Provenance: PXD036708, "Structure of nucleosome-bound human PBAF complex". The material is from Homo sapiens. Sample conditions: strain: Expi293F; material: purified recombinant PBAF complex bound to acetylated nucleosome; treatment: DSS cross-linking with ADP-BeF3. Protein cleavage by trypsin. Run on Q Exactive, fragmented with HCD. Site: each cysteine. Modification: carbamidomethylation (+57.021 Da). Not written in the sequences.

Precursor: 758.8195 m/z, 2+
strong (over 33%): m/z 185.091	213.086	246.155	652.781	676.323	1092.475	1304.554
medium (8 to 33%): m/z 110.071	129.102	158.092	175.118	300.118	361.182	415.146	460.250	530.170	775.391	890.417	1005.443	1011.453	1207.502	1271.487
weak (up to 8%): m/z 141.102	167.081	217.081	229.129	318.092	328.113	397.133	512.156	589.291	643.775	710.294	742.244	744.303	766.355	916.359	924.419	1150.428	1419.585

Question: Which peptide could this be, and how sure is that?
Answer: PDPDSDDVSEVDAR
How sure: 99%

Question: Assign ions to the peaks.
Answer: 175.118 y1, 246.155 y2, 361.182 y3, 460.250 y4, 589.291 y5, 676.323 y6, 775.391 y7, 890.417 y8, 1005.443 y9, 1092.475 y10, 1207.502 y11, 1304.554 y12, 652.781 y12++, 1419.585 y13, 710.294 y13++, 213.086 b2, 742.244 b7, 1271.487 b12, 158.092 y1-NH3, 229.129 y2-NH3, 643.775 y12-H2O++, 185.091 a2, 217.081 internal SE, 300.118 internal PDS, 318.092 internal DSD, 328.113 internal DPD, 415.146 internal DPDS, 530.170 internal PDSDD

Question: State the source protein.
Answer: SWI/SNF-related matrix-associated actin-dependent regulator of chromatin subfamily A member 4 (SMARCA4, P51532), residues 691 to 704.

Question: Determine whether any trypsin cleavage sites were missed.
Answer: It has none.

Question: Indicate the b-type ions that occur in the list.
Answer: b2, b7 and b12.